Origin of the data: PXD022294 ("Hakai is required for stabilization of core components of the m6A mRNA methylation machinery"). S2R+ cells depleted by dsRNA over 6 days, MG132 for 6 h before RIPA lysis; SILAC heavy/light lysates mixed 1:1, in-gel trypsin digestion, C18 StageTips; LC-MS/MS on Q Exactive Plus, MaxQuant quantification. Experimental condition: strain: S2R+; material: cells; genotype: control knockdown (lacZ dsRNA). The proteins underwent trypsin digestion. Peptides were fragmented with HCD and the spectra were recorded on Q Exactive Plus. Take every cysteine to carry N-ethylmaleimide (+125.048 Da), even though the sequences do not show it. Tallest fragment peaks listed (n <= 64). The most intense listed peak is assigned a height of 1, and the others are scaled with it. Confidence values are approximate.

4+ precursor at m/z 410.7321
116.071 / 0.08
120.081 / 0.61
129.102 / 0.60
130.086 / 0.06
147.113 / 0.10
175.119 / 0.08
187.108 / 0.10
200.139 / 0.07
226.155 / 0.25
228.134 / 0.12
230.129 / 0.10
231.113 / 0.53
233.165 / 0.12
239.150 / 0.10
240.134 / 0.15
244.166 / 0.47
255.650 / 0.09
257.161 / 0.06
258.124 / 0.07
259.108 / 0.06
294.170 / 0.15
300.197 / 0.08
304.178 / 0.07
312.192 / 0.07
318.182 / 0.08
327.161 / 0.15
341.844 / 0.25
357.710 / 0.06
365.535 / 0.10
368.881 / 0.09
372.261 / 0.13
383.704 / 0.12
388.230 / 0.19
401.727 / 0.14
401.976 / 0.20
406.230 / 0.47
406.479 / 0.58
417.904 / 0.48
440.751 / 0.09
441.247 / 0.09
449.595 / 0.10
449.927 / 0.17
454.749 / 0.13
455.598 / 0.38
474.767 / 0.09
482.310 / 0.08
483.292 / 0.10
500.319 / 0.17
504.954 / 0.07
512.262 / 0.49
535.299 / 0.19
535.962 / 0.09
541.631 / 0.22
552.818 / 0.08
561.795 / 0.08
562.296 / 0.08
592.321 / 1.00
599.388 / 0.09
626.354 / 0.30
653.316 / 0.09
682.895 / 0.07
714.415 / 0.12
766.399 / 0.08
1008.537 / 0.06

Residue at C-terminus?
It is lysine (K).

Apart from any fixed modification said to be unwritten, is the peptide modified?
No, there is none to report.

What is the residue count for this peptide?
It contains 13 residues.

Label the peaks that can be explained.
120.081 -> imm. F | 129.102 -> y1-H2O | 130.086 -> y1-NH3 | 147.113 -> y1 | 200.139 -> int. VQ-CO | 226.155 -> y2-H2O | 228.134 -> int. VQ | 244.166 -> y2 | 257.161 -> int. QK | 258.124 -> b2-H2O | 259.108 -> b2-NH3 | 300.197 -> y5^2+ | 304.178 -> int. FR | 357.710 -> y6^2+ | 368.881 -> y9^3+ | 372.261 -> y3 | 406.230 -> p-H2O^4+ | 406.479 -> p-NH3^4+ | 417.904 -> y10^3+ | 454.749 -> b7-H2O^2+ | 455.598 -> y11^3+ | 474.767 -> y8^2+ | 482.310 -> y4-H2O | 483.292 -> y4-NH3 | 500.319 -> y4 | 512.262 -> b8-H2O^2+ | 552.818 -> y9^2+ | 561.795 -> b9-H2O^2+ | 562.296 -> b9-H2O^2+ M+1 | 599.388 -> y5 | 626.354 -> y10^2+ | 682.895 -> y11^2+ | 714.415 -> y6

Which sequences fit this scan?
- QFLFRPHDVQKPK - 99%

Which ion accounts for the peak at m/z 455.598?
Peak m/z 455.598 -> y11^3+: the last 11 residues (LFRPHDVQKPK), charge 3+.

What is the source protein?
E1 ubiquitin-activating enzyme (Uba1, Q8T0L3), residues 651 to 663.